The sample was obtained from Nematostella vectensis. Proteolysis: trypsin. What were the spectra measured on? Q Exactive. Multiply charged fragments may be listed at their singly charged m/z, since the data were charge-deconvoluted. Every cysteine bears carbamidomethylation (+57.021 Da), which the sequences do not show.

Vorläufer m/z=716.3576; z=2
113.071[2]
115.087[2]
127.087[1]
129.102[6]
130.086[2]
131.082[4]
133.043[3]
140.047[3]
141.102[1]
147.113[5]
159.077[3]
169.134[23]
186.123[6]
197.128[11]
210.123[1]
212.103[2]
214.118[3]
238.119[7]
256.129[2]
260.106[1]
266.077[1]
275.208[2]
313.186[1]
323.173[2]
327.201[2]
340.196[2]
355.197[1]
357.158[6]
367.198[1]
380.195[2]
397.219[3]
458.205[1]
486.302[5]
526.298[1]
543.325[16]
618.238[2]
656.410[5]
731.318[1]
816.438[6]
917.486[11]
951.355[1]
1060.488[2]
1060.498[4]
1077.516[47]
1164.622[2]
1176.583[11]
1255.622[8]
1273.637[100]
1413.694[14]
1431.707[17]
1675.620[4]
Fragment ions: {"129.102": "y1-H2O", "130.086": "y1-NH3", "131.082": "a2", "133.043": "immonium C(cam)", "147.113": "y1", "159.077": "b2", "169.134": "PV-CO internal", "197.128": "PV internal", "212.103": "PN internal", "238.119": "b3-H2O", "256.129": "b3", "260.106": "VC internal", "275.208": "y2", "327.201": "a4", "340.196": "PNK internal", "355.197": "b4", "357.158": "PVC internal", "397.219": "GPNK internal", "458.205": "TPVC internal", "486.302": "y4", "526.298": "y5-NH3", "543.325": "y5", "618.238": "PVCTC internal", "656.410": "y6", "731.318": "PVCTCI internal", "816.438": "y7", "917.486": "y8", "1060.488": "y9-NH3", "1077.516": "y9", "1176.583": "y10", "1255.622": "y11-H2O", "1273.637": "y11", "1431.707": "precursor"}
Peptide matches:
  GTPVCTCIGPNKK | confident
Modifications: only the fixed ones | Bonds covered: 10 of 12 | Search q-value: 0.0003 | From protein: Calponin-homology (CH) domain-containing protein (NEMVEDRAFT_v1g239614, A7RNL3) | Residues: 1898-1910 | Protein's organism: Nematostella vectensis | Order not shown by the fragments: G1-T2, P10-N11